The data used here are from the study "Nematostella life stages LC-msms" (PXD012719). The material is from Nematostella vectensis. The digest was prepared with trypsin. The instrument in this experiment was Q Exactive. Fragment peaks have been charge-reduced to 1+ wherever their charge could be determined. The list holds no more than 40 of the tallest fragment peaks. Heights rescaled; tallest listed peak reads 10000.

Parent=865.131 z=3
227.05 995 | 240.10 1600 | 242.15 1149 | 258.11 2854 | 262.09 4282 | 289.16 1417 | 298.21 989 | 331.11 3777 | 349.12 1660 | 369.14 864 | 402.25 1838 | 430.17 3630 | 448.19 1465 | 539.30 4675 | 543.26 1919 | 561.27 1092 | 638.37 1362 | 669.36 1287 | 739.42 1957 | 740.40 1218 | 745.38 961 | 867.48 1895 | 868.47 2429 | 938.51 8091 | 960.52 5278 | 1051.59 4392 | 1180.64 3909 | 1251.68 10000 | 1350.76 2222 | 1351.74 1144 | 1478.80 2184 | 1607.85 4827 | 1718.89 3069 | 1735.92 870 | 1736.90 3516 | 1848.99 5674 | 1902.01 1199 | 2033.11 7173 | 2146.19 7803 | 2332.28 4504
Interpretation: TC(+57.02)SVLLAIQEQVAEIAQTVHLNR, near certain
Cleavages seen: 20 of 22; Protein: S-adenosylmethionine synthase (NEMVEDRAFT_v1g181936, A7RTZ9); Species: Nematostella vectensis; Order taken from the database: T1-C2, N22-R23
Matched peaks: 289.16 -> y2; 402.25 -> y3; 539.30 -> y4; 638.37 -> y5; 739.42 -> y6; 867.48 -> y7; 938.51 -> y8; 1051.59 -> y9; 1180.64 -> y10; 1251.68 -> y11; 1350.76 -> y12; 1478.80 -> y13; 1607.85 -> y14; 1735.92 -> y15; 868.47 -> y15++; 1848.99 -> y16; 960.52 -> y17++; 2033.11 -> y18; 2146.19 -> y19; 2332.28 -> y21; 262.09 -> b2; 349.12 -> b3; 448.19 -> b4; 561.27 -> b5; 745.38 -> b7; 1718.89 -> y15-NH3; 1902.01 -> y17-H2O; 331.11 -> b3-H2O; 430.17 -> b4-H2O; 543.26 -> b5-H2O; 240.10 -> QE-H2O internal; 242.15 -> IQ internal; 258.11 -> QE internal; 298.21 -> LLA internal